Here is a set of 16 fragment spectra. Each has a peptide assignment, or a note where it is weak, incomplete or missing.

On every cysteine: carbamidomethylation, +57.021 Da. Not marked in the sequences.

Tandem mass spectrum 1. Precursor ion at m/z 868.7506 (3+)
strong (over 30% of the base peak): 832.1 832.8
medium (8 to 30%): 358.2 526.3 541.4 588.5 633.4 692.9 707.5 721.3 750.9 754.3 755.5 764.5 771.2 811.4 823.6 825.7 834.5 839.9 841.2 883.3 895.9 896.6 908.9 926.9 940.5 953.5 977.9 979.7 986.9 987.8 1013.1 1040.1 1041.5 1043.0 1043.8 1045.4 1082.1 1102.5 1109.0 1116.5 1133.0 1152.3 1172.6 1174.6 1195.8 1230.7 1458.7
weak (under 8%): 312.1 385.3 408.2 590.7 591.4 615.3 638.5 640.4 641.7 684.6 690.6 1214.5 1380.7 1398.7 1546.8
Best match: GSIDFLGVNYYTTNYAANNPAPNK
Reliability: 0.90
Lower-ranked matches: none in contention
Elemental formula: C117H170N30O38; Precursor error: +0.3 ppm
Fragment matches: y3 +PNK 358.2, y5 +PA 526.3, y6 +N 640.4, y7 +N 754.3, y8 +A 825.7, y9 +A 896.6, y18^2 986.9, y19^2 +L 1043.0, y20^2 +F 1116.5, y22^2 +ID 1230.7, b6 633.4, b7 +G 690.6, b19^2 1040.1, b22^2 +PAP 1172.6, y10-18 1041.5, b13-18^2 707.5, b14-18^2 764.5

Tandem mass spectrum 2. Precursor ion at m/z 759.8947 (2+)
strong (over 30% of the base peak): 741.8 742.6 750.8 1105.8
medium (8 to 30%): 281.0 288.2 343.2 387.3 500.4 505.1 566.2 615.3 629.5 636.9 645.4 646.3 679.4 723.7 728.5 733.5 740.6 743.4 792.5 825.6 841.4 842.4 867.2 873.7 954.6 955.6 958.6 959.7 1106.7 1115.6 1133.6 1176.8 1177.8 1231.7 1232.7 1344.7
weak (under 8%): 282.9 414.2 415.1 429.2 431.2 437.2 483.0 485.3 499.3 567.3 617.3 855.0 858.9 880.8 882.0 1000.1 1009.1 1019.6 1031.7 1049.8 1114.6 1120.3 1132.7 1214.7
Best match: DNLAM[Oxidation]TVEELVLR
Reliability: 0.99
Lower-ranked matches: none in contention
Elemental formula: C64H111N17O23S; Precursor error: -0.7 ppm
Fragment matches: y2 +LR 288.2, y3 +V 387.3, y4 +L 500.4, y5 +E 629.5, y8 +TVE 958.6, y9 +M[Oxidation] 1105.8, y10 +A 1176.8, b3 +DNL 343.2, b4 +A 414.2, b9 1019.6, b10 +L 1132.7, b11 +V 1231.7, b12 +L 1344.7, y6-18 740.6, b10-18 1114.6, b10-17 1115.6, b11-17 1214.7, a7 733.5, y11^2 or b6-17 645.4, precursor-18^2 750.8, y8 iso1 959.7, y9 iso1 1106.7, y10 iso1 1177.8, b11 iso1 1232.7

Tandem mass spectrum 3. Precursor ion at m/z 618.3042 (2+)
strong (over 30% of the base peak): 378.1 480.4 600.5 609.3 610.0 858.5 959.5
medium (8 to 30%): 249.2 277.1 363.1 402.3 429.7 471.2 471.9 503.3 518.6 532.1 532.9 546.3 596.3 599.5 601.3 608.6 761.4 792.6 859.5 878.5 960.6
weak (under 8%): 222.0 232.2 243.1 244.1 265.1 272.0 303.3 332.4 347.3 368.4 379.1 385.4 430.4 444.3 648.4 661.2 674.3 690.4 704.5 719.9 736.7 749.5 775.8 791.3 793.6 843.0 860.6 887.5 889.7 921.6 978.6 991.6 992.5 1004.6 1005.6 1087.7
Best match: LYTPGNSGVDGR
Reliability: 0.99
Lower-ranked matches: none in contention
Elemental formula: C52H82N16O19; Precursor error: -0.3 ppm
Fragment matches: y2 +GR 232.2, y3 +D 347.3, y5 +GV 503.3, y7 +NS 704.5, y8 +G 761.4, y9 +P 858.5, y9^2 429.7, y10 +T 959.5, y10^2 480.4, b2 +LY 277.1, b3 +T 378.1, b5 +PG 532.1, b10 1004.6, a2 249.2, precursor-18^2 609.3, b3 iso1 379.1, y9 iso1 859.5, y10 iso1 960.6

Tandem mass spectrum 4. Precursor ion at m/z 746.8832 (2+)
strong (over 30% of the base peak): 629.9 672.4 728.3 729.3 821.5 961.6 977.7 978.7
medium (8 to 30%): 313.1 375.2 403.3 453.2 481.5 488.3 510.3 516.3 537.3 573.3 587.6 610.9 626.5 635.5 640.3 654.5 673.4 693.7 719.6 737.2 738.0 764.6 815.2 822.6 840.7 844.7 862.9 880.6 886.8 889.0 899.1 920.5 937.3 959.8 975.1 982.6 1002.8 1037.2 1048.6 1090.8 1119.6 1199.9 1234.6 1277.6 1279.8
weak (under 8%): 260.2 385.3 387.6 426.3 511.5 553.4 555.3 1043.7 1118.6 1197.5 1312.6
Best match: SEADLGVGEFLDLK
Reliability: 0.99
Lower-ranked matches: none in contention
Elemental formula: C66H105N15O24; Precursor error: +4.1 ppm
Fragment matches: y3 +DLK 375.2, y5 +FL 635.5, y6 +E 764.6, y7 +G 821.5, y8 +V 920.5, y9 +G 977.7, y10 +L 1090.8, b4 403.3, b5 +L 516.3, b6 +G 573.3, b7 +V 672.4, b11 1118.6, y12-18^2 629.9, b4-18 385.3, b6-18 555.3, b7-18 654.5, y4 or a5 488.3, b7 iso1 673.4, y7 iso1 822.6, y9 iso1 978.7

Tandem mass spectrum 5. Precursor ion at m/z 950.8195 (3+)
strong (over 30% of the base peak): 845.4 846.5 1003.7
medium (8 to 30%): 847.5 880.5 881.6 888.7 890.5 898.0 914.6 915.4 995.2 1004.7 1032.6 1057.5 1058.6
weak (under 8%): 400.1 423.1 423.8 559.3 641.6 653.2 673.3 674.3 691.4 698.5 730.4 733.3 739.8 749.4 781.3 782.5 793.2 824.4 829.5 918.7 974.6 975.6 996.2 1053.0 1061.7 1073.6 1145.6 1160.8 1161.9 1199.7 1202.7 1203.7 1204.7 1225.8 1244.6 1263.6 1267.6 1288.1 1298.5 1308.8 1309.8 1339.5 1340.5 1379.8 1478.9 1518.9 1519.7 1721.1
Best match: YIAVGNEVKPSDSSAQFLVPAM[Oxidation]QNIR
Reliability: 0.90
Lower-ranked matches: none in contention
Elemental formula: C125H200N34O40S; Precursor error: -0.5 ppm
Fragment matches: y7 845.4, y9 +LV 1057.5, y16^2 890.5, y22^2 1202.7, b9 974.6, b15 1518.9, b19^2 1003.7, b17-18^2 888.7, b9 iso1 975.6, b15 iso1 1519.7

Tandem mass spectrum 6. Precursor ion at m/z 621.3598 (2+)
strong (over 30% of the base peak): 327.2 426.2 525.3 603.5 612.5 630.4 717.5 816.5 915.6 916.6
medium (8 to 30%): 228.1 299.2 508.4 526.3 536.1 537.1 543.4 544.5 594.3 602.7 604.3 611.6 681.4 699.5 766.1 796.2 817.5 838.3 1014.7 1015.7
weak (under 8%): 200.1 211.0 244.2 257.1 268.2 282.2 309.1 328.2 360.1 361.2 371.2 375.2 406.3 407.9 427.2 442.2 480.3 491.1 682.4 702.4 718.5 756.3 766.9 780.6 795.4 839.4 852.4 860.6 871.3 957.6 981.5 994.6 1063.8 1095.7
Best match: NLVVVSSPDLAK
Reliability: 0.99
Lower-ranked matches: none in contention
Elemental formula: C55H96N14O18; Precursor error: +1.9 ppm
Fragment matches: y5 543.4, y6 +S 630.4, y7 +S 717.5, y8 +V 816.5, y9 +V 915.6, y10 +V 1014.7, b2 +NL 228.1, b3 +V 327.2, b4 +V 426.2, b5 +V 525.3, b7 +SS 699.5, b11 1095.7, b2-17 211.0, b3-18 309.1, b5-17 508.4, b6-18 594.3, b7-18 681.4, a3 299.2, b4 iso1 427.2, b5 iso1 526.3, y7 iso1 718.5, y8 iso1 817.5, y9 iso1 916.6, y10 iso1 1015.7

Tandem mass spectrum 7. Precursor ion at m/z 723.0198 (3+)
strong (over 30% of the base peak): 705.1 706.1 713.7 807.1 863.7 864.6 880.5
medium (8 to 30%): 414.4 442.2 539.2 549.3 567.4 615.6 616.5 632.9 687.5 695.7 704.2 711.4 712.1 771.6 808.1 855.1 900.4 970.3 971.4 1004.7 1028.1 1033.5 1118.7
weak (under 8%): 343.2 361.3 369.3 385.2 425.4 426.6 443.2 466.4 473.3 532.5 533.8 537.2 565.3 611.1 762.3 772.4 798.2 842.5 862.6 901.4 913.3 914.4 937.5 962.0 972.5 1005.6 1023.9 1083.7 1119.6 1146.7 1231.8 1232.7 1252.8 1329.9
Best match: LDNVIASFYAHSSTEYPPR
Reliability: 0.99
Lower-ranked matches: none in contention
Elemental formula: C98H143N25O31; Precursor error: -0.3 ppm
Fragment matches: y3 +PPR 369.3, y13^2 771.6, y14^2 +A 807.1, y15^2 +I 863.7, y17^2 +NV 970.3, b3 +LDN 343.2, b4 +V 442.2, b11 1231.8, b11^2 616.5, b16^2 900.4, b8-18 842.5, b11 iso1 1232.7

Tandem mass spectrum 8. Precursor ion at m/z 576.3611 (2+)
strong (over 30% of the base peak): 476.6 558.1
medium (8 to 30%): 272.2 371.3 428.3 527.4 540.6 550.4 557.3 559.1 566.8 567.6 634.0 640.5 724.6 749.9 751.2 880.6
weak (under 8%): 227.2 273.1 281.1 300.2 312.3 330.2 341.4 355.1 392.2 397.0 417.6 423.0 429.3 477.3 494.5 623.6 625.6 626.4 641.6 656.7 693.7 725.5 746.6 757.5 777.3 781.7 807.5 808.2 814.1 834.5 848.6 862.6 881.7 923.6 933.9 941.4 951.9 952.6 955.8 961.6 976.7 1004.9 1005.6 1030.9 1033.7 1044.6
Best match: ISPTILVGVPR
Reliability: 0.99
Lower-ranked matches: none in contention
Elemental formula: C53H94N14O14; Precursor error: +0.2 ppm
Fragment matches: y2 +PR 272.2, y3 +V 371.3, y4 +G 428.3, y5 +V 527.4, y6 +L 640.5, y9^2 +PTI 476.6, b7 724.6, b8 +G 781.7, b9 +V 880.6, b9-18 862.6, precursor-18^2 567.6, b7 iso1 725.5, b9 iso1 881.7

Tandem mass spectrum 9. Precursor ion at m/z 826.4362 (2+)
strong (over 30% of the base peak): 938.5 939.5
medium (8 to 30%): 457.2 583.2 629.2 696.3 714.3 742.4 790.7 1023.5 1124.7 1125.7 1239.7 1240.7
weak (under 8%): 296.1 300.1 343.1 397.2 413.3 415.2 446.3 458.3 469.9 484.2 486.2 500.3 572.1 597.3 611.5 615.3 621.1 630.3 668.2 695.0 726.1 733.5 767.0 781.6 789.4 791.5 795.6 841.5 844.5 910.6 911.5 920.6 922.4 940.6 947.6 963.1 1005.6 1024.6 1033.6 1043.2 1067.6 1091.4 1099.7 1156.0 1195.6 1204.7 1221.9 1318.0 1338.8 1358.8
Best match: LSLVDGEPVLGDNPAR
Reliability: 0.99
Lower-ranked matches: none in contention
Elemental formula: C71H118N20O25; Precursor error: +0.1 ppm
Fragment matches: y3 +PAR 343.1, y4 +N 457.2, y5 +D 572.1, y6 +G 629.2, y7 +L 742.4, y8 +V 841.5, y9 +P 938.5, y9^2 469.9, y10 +E 1067.6, y11 +G 1124.7, y12 +D 1239.7, y13 +V 1338.8, b4 413.3, b7 +DGE 714.3, b9 +PV 910.6, b10 +L 1023.5, b12 +GD 1195.6, y9-18 920.6, b3-18 296.1, b7-18 696.3, b10-18 1005.6, a5 500.3, y6 iso1 630.3, b9 iso1 911.5, y9 iso1 939.5, y11 iso1 1125.7, y12 iso1 1240.7

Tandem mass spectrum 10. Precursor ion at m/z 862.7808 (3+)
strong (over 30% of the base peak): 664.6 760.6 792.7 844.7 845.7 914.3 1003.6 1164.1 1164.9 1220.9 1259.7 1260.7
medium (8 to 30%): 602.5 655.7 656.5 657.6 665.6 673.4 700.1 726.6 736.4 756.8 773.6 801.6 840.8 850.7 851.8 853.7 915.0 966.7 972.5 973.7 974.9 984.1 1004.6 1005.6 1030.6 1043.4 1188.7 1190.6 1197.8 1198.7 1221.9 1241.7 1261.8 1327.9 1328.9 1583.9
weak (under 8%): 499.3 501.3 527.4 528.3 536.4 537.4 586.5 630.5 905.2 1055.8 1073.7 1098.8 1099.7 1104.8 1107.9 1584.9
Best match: YPLNEELLTDAPNINESATQIIK
Reliability: 0.90
Lower-ranked matches: none in contention
Elemental formula: C114H184N28O40; Precursor error: -0.7 ppm
Fragment matches: y4 501.3, y5 +T 602.5, y6 +A 673.4, y7 +S 760.6, y9 +NE 1003.6, y12 +PNI 1327.9, y12^2 664.6, y13^2 +A 700.1, b8 972.5, b9 +T 1073.7, b9^2 537.4, b10 +D 1188.7, b11 +A 1259.7, b11^2 630.5, b14 +PNI 1583.9, b14^2 792.7, b16^2 +NE 914.3, b19^2 +SAT 1043.4, b20^2 +Q 1107.9, b22^2 +II 1220.9, b9-18 1055.8, b11-18 1241.7, b16-18^2 905.2, b18-18^2 984.1, b21^2 or y21^2 1164.1, y9 iso1 1004.6, b11 iso1 1260.7, y12 iso1 1328.9, b14 iso1 1584.9

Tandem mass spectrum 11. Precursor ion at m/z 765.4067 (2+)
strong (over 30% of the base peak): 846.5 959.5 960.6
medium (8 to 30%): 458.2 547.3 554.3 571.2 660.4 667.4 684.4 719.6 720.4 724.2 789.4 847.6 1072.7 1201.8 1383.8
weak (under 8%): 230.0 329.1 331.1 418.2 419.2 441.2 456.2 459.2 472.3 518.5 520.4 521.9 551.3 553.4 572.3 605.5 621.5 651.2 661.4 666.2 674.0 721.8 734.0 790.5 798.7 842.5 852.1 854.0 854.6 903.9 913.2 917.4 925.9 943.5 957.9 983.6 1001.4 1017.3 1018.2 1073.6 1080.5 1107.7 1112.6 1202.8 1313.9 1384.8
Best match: DNVEIIGEIESLAK
Reliability: 0.99
Lower-ranked matches: none in contention
Elemental formula: C66H112N16O25; Precursor error: +0.3 ppm
Fragment matches: y3 +LAK 331.1, y4 +S 418.2, y5 +E 547.3, y6 +I 660.4, y7 +E 789.4, y8 +G 846.5, y9 +I 959.5, y10 +I 1072.7, y11 +E 1201.8, b2 +DN 230.0, b3 +V 329.1, b4 +E 458.2, b5 +I 571.2, b6 +I 684.4, b9 +GEI 983.6, b10 +E 1112.6, b13 +SLA 1383.8, b4-17 441.2, b5-18 553.4, b5-17 554.3, b6-17 667.4, a8 842.5, b4 iso1 459.2, b5 iso1 572.3, y7 iso1 790.5, y8 iso1 847.6, y9 iso1 960.6, y10 iso1 1073.6, y11 iso1 1202.8, b13 iso1 1384.8

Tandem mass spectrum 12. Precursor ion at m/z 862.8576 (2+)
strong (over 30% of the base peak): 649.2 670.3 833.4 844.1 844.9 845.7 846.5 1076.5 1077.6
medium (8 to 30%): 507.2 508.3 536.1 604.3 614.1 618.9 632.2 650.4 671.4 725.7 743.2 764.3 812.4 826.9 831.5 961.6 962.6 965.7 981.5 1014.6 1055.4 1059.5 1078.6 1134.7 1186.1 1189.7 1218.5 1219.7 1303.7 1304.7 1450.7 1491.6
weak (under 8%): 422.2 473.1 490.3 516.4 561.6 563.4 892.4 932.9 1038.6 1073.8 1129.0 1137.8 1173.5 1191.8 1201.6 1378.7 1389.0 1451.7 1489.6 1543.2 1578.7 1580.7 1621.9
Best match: NCM[Oxidation]NIDQYYCLSK
Reliability: 0.99
Lower-ranked matches: none in contention
Elemental formula: C71H109N19O25S3; Precursor error: +0.1 ppm
Fragment matches: y4 507.2, y5 +Y 670.3, y6 +Y 833.4, y7 +Q 961.6, y8 +D 1076.5, y9 +I 1189.7, y10 +N 1303.7, y11 +M[Oxidation] 1450.7, b3 +NCM[Oxidation] 422.2, b4 +N 536.1, b5 +I 649.2, b6 +D 764.3, b7 +Q 892.4, b8 +Y 1055.4, b9 +Y 1218.5, b11 +CL 1491.6, b12 +S 1578.7, y4-17 490.3, y8-17 1059.5, b5-17 632.2, b9-17 1201.6, y4 iso1 508.3, b5 iso1 650.4, y5 iso1 671.4, y8 iso1 1077.6, y10 iso1 1304.7, y11 iso1 1451.7

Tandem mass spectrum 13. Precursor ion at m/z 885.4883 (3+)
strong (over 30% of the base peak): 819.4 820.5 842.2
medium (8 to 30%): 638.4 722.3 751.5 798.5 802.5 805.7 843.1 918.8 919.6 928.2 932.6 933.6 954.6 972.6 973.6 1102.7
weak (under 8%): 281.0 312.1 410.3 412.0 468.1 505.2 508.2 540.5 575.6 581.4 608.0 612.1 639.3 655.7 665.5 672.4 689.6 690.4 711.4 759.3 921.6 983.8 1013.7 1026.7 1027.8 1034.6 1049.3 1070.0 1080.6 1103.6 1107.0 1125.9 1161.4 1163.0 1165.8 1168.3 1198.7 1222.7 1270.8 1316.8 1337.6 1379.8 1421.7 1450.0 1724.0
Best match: ISTSTAQLGLPELQLGLIPGFGGTQR
Reliability: 0.50
Lower-ranked matches: ISTSTAQLGLPELQLGIIPGFGGTQR (0.50)
I/L variants: identical fragment masses.
Fragment matches for the first candidate: y6 665.5, y7 +G 722.3, y8 +P 819.4, y8^2 410.3, y9 +I 932.6, y11 +GL 1102.7, y16^2 842.2, y19^2 +LGL 983.8, b8 802.5, b10 +GL 972.6, b16^2 805.7, b18^2 +LI 918.8, b10-18 954.6, b14-18^2 711.4, y8 iso1 820.5, b10 iso1 973.6, y11 iso1 1103.6

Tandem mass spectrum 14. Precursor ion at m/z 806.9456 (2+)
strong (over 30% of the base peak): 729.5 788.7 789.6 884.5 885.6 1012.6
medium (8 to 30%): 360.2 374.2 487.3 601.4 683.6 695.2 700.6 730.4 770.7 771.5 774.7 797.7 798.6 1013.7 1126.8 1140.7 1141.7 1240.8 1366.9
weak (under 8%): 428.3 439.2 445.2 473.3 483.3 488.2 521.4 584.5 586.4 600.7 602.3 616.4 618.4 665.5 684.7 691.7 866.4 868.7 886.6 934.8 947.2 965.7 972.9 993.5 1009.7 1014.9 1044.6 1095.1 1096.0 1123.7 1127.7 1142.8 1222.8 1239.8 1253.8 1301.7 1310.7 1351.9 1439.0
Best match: VM[Oxidation]LLQQPSNVLAQR
Reliability: 0.99
Lower-ranked matches: none in contention
Elemental formula: C69H121N21O21S; Precursor error: -0.0 ppm
Fragment matches: y3 +AQR 374.2, y4 +L 487.3, y5 +V 586.4, y6 +N 700.6, y8 +PS 884.5, y9 +Q 1012.6, y10 +Q 1140.7, y11 +L 1253.8, y12 +L 1366.9, b3 +VM[Oxidation]L 360.2, b4 +L 473.3, b5 +Q 601.4, b6 +Q 729.5, b10 1126.8, b11 +L 1239.8, b12 +A 1310.7, y10-17 1123.7, b5-17 584.5, b9-18 1009.7, b11-17 1222.8, y4 iso1 488.2, b6 iso1 730.4, y8 iso1 885.6, y9 iso1 1013.7, b10 iso1 1127.7, y10 iso1 1141.7

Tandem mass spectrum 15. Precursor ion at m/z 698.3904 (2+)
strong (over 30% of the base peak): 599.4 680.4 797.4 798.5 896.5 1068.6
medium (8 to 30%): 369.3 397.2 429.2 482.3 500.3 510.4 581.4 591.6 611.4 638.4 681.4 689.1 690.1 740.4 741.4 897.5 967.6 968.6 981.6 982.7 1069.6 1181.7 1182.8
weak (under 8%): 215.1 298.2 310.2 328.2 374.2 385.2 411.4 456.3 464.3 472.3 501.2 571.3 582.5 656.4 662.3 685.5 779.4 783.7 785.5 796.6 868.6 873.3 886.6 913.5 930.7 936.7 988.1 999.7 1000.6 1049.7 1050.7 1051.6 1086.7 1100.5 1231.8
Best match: TLLTAVGETISYK
Reliability: 0.99
Lower-ranked matches: none in contention
Elemental formula: C63H106N14O21; Precursor error: +0.4 ppm
Fragment matches: y3 +SYK 397.2, y4 +I 510.4, y5 +T 611.4, y6 +E 740.4, y7 +G 797.4, y8 +V 896.5, y9 +A 967.6, y10 +T 1068.6, y11 +L 1181.7, y11^2 591.6, b2 +TL 215.1, b3 +L 328.2, b4 +T 429.2, b5 +A 500.3, b6 +V 599.4, b7 +G 656.4, b8 +E 785.5, b9 +T 886.6, b10 +I 999.7, b11 +S 1086.7, y7-18 779.4, y10-18 1050.7, b4-18 411.4, b5-18 482.3, b6-18 581.4, b7-18 638.4, b9-18 868.6, b10-18 981.6, b12-18 1231.8, a5 472.3, b5 iso1 501.2, b6-18 iso1 582.5, y6 iso1 741.4, y7 iso1 798.5, y8 iso1 897.5, y9 iso1 968.6, b10-18 iso1 982.7, y10 iso1 1069.6, y11 iso1 1182.8

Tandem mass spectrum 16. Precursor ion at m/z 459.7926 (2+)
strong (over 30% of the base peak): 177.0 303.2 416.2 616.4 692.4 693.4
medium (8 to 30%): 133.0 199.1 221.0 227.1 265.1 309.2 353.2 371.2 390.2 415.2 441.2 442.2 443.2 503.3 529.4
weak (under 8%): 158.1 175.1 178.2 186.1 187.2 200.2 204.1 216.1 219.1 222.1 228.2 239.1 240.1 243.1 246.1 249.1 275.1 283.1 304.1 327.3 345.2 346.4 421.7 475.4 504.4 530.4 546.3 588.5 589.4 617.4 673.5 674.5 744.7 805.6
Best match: LLYLLGAR
Reliability: 0.99
Lower-ranked matches: none in contention
Elemental formula: C44H75N11O10; Precursor error: +0.9 ppm
Fragment matches: y1 +R 175.1, y2 +A 246.1, y3 +G 303.2, y4 +L 416.2, y5 +L 529.4, y5^2 265.1, y6 +Y 692.4, y7 +L 805.6, b2 +LL 227.1, b3 +Y 390.2, b4 +L 503.3, b5 +L 616.4, b6 +G 673.5, a2 199.1, a4 475.4, a5 588.5, b4 iso1 504.4, y5 iso1 530.4, b5 iso1 617.4, b6 iso1 674.5, y6 iso1 693.4

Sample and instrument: The origin of the sample is Populus tremula x Populus alba. Proteolytic enzyme: trypsin. What were the spectra measured on? LTQ Orbitrap Velos. Fragments were measured at unit resolution, so match them within 0.5 m/z.